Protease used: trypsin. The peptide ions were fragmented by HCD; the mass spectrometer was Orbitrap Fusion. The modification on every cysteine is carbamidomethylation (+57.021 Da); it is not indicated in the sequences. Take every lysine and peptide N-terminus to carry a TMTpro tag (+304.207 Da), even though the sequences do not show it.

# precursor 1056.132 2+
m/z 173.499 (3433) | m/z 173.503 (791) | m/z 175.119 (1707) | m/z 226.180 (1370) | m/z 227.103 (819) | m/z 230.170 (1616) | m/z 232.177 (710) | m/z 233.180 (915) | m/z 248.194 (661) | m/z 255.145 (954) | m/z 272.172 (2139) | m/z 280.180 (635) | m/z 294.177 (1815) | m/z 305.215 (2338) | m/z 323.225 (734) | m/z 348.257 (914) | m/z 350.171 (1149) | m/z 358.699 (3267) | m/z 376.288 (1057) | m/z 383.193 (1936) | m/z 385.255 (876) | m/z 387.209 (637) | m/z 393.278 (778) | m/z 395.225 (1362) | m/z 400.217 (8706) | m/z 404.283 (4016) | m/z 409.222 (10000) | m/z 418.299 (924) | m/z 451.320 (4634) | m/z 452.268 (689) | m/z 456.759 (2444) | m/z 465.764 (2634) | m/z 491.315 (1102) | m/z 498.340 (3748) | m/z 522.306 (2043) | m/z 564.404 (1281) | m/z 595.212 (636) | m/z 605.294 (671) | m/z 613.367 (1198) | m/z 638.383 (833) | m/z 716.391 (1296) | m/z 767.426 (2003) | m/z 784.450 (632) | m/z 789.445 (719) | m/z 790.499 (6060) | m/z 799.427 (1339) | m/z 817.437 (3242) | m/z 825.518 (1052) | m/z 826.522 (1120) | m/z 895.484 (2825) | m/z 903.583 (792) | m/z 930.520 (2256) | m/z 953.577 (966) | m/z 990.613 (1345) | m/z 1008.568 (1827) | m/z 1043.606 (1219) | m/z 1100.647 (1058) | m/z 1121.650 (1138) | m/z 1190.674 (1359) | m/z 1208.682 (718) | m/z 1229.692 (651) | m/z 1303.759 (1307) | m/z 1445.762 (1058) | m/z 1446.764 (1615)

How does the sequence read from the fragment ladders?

Given a precursor m/z of 1056.132 and a charge of 2+, the neutral mass equals 2110.249 Da.

y ladder (C-terminus first), start = water + proton (19.018):
y1 451.320: +432.302 = K(+304.21)
y2 564.404: +113.084 = L/I
y4 790.499: +226.095 = maybe E + P; order not shown
y5 903.583: +113.084 = L/I
y6 990.613: +87.030 = S
Mass difference, last y ion to MH+: 1120.64 = an open gap

b ladder as read from the N-terminus, with a proton (1.007) as the base:
b1 404.283: +403.276 = V with the terminal +304.21
b2 491.315: +87.032 = S
b3 638.383: +147.068 = F
b4 767.426: +129.043 = E
b5 895.484: +128.058 = Q
b6 1008.568: +113.084 = L/I
b7 1121.650: +113.082 = L/I
b8 1208.682: +87.032 = S

What the steps support is VSFEQLLSL<226.095>LK; they leave the rest open. L = Leu or Ile.

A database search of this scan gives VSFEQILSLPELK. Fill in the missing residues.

The gap of 226.095 is PE, calculated 226.095.
Whole peptide: calculated 2110.253 Da, measured 2110.249.

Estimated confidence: secure
Annotated peaks: y1 = 451.320, y2 = 564.404, y4 = 790.499, y5 = 903.583, y6 = 990.613, b1 = 404.283, b2 = 491.315, b3 = 638.383, b4 = 767.426, b5 = 895.484, b6 = 1008.568, b7 = 1121.650, b8 = 1208.682, b8-H2O = 1190.674, b9-H2O = 1303.759, a1 = 376.288, intact tag = 305.215